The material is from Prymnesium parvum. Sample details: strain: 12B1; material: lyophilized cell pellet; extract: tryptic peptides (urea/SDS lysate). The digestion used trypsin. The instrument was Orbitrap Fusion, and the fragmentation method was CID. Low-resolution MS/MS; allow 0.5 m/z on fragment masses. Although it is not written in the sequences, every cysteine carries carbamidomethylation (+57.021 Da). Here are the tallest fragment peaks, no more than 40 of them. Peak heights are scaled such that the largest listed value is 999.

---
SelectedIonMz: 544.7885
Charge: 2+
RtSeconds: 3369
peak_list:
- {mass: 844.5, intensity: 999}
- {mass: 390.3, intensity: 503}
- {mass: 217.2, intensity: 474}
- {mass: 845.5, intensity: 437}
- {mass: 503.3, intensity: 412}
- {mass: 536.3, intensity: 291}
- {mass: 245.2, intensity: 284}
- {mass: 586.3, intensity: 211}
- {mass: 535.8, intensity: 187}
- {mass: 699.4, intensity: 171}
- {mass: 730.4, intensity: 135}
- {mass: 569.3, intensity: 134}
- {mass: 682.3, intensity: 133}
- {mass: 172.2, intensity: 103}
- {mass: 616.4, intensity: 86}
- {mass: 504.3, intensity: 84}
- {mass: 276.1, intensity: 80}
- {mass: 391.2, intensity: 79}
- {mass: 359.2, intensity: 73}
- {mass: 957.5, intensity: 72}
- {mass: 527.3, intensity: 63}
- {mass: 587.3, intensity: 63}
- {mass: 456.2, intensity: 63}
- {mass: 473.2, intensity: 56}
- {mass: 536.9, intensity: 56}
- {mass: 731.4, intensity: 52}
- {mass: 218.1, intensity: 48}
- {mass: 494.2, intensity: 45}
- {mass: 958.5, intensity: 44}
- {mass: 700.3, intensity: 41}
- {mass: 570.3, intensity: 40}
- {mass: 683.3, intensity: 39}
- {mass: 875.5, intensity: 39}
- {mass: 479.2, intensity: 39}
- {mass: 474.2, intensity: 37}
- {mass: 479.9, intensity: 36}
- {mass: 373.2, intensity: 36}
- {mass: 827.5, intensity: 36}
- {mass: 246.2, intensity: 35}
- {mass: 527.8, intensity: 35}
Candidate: MINNLINEK
Assignment confidence: 99%
Molecular formula: C46H81N13O15S | Theoretical neutral mass: 1087.5696 Da | Cleavages seen: 7 of 8 | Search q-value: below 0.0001 | Protein: K Homology domain-containing protein (AB1Y20_008701, A0AB34IT52) | Residues: 520-528 | Residues the ladder does not order: E8-K9
Identified fragments: a2 217.2 | b2 245.2 | y2 276.1 | b3 359.2 | y3-NH3 373.2 | y3 390.3 | y3 13C 391.2 | b4-NH3 456.2 | b4 473.2 | y8^2 479.2 | y4 503.3 | y4 13C 504.3 | prec-H2O^2 535.8 | b5-NH3 569.3 | b5-NH3 13C 570.3 | b5 586.3 | b5 13C 587.3 | y5 616.4 | b6-NH3 682.3 | b6-NH3 13C 683.3 | b6 699.4 | b6 13C 700.3 | y6 730.4 | y6 13C 731.4 | y7-NH3 827.5 | y7 844.5 | y7 13C 845.5 | y8 957.5 | y8 13C 958.5